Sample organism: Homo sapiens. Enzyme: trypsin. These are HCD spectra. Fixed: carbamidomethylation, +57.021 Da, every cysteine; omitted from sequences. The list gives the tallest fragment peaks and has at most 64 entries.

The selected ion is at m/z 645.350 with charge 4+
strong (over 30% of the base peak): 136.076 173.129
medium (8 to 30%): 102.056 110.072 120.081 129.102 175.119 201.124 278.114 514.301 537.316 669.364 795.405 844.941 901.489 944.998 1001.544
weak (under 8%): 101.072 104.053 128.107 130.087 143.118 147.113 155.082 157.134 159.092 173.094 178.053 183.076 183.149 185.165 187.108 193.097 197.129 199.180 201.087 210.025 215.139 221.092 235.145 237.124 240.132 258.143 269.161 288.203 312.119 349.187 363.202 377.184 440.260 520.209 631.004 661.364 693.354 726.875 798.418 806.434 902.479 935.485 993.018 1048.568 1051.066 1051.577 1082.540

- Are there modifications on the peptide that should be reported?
  No modification to report.

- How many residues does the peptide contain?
  22 residues long.

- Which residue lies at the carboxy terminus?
  R, that is, arginine.

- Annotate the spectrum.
  175.119 (y1), 514.301 (y4), 661.364 (y5), 798.418 (y6), 935.485 (y7), 1082.540 (y8), 669.364 (y10(2+)), 726.875 (y11(2+)), 795.405 (y12(2+)), 844.941 (y13(2+)), 901.489 (y14(2+)), 944.998 (y15(2+)), 1001.544 (y16(2+)), 1051.066 (y17(2+)), 201.124 (b2), 258.143 (b3), 993.018 (y16-17(2+)), 240.132 (b3-18), 173.129 (a2), 193.097 (int GY-28), 221.092 (int GY), 278.114 (int GGY), 377.184 (int GGYV), 102.056 (imm. E), 110.072 (imm. H), 120.081 (imm. F), 136.076 (imm. Y), 1051.577 (y17(2+) 13C)

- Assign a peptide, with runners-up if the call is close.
  SLGGYVLSLVHDVRFHHFPIER, probability 0.99

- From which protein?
  Tyrosine-protein kinase ZAP-70 (ZAP70, P43403), residues 42 to 63.

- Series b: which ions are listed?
  b2 and b3.